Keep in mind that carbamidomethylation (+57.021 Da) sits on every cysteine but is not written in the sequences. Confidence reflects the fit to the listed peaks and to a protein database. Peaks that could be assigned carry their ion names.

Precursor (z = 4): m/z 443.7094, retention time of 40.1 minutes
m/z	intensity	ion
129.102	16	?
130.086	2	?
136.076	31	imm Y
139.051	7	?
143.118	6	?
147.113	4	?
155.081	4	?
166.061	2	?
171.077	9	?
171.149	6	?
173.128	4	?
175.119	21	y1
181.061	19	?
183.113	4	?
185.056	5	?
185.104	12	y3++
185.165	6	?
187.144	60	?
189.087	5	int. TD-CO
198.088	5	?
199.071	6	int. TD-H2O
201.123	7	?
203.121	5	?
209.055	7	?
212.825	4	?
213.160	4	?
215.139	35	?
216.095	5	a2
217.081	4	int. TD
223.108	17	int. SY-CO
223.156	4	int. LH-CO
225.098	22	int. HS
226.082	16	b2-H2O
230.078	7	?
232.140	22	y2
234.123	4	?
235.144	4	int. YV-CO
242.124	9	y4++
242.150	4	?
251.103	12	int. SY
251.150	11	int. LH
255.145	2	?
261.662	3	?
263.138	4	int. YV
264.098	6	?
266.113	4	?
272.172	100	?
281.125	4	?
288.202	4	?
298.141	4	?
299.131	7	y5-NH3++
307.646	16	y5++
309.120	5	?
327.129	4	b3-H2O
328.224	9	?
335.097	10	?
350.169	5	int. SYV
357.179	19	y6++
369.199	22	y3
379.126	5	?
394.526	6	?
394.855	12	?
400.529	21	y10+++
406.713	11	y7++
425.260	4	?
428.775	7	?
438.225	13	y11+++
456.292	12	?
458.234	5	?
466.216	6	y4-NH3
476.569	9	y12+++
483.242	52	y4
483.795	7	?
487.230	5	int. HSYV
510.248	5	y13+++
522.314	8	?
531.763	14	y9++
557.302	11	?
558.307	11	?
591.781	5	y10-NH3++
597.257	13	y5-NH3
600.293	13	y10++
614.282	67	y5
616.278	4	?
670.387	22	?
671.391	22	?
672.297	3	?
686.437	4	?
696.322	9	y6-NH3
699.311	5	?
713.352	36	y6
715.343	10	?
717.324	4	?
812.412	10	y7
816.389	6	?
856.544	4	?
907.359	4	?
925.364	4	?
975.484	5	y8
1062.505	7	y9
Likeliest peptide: ENTDLHSYVVMNHGR
Chance of being right: 99%
Alternatives: none in contention
Elemental formula: C74H114N24O25S | Explained intensity: 50% | Backbone bonds with an ion: 13 of 14 | Stretches of unproven order: E1-N2

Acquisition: The sample analysed here came from Homo sapiens. Experimental condition: material: lung tissue; clinical group: lung adenocarcinoma tumor; method: nanoLC-MS/MS, Q Exactive Plus, data-dependent, label-free. Fragmentation mode: HCD.